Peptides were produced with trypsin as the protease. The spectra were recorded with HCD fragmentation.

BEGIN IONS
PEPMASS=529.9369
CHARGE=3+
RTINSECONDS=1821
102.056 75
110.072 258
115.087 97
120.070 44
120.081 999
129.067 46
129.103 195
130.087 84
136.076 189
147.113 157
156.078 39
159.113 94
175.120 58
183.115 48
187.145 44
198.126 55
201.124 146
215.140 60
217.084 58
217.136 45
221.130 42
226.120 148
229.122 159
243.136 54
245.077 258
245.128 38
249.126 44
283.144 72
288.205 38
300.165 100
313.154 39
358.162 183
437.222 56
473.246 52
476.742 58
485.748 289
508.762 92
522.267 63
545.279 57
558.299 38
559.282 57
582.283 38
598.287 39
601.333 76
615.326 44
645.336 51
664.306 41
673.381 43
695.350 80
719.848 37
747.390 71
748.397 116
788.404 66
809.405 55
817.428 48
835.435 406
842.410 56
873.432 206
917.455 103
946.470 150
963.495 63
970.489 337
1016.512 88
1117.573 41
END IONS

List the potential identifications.
  IDELFPPNEEKEK - very strong, 99%

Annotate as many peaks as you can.
  120.081 immonium F
  970.489 y8
  485.748 y8 2+
  873.432 y7
  129.103 y1-H2O
  358.162 b3
  229.122 b2
  147.113 y1
  201.124 a2
  130.087 y1-NH3
  102.056 immonium E
  476.742 y8-H2O 2+
  559.282 y9 2+
  437.222 y7 2+
  1117.573 y9
  598.287 internal PNEEK

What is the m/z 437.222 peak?
m/z 437.222 corresponds to y7 2+, i.e. the last 7 residues (PNEEKEK), charge 2+.

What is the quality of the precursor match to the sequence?
The theoretical m/z is 529.9349, which gives an error of +3.8 ppm.